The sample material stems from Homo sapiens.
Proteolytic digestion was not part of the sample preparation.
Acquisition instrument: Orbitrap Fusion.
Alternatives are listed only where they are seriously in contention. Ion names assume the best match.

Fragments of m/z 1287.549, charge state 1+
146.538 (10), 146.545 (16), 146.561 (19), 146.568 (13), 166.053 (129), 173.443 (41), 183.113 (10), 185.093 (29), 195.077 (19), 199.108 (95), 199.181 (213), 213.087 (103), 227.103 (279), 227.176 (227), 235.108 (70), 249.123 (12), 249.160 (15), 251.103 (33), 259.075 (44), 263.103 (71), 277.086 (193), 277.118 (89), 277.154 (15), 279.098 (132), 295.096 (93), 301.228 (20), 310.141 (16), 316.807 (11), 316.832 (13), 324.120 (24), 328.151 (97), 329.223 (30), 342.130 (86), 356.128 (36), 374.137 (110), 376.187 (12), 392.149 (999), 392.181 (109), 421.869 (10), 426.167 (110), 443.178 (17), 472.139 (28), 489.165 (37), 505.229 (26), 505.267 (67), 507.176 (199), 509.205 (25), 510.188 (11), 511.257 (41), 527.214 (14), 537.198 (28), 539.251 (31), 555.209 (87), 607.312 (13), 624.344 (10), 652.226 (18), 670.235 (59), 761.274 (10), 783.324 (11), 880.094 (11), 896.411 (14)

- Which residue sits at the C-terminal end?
  It is methionine (M).

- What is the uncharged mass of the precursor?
  1286.542 Da, which is the difference m/z − 1.00728 multiplied by 1.

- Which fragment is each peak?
  166.05 (y1); 185.09 (internal-DP-28); 199.11 (internal-PE-28); 199.18 (a2); 213.09 (internal-DP); 227.10 (internal-PE); 227.18 (b2); 235.11 (internal-DF-28); 249.12 (internal-FE-28); 249.16 (internal-IY-28); 251.10 (internal-YD-28); 263.10 (internal-DF); 277.09 (y2-18); 277.12 (internal-FE); 277.15 (internal-IY); 279.10 (internal-YD); 295.10 (y2); 324.12 (internal-EDP-18); 328.15 (y3-64); 342.13 (internal-EDP); 374.14 (y3-18); 392.15 (y3); 392.18 (internal-IYD); 426.17 (internal-YDF); 443.18 (y4-64); 489.17 (y4-18); 505.27 (b4); 507.18 (y4); 539.25 (internal-IYDF); 555.21 (internal-YDFE); 896.41 (b7)

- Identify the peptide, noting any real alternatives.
  IIYDFEDPEM(+15.99), 99%

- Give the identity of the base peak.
  The peak at m/z 392.149 belongs to y3, i.e. the last 3 residues (PEM), charge 1+.

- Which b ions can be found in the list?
  b2, b4 and b7.

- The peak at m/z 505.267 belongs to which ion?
  Ion b4 is the peak at m/z 505.267: the first 4 residues (IIYD), charge 1+.

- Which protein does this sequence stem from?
  DNA-directed RNA polymerase II subunit RPB2 (POLR2B, P30876), residues 288 to 297.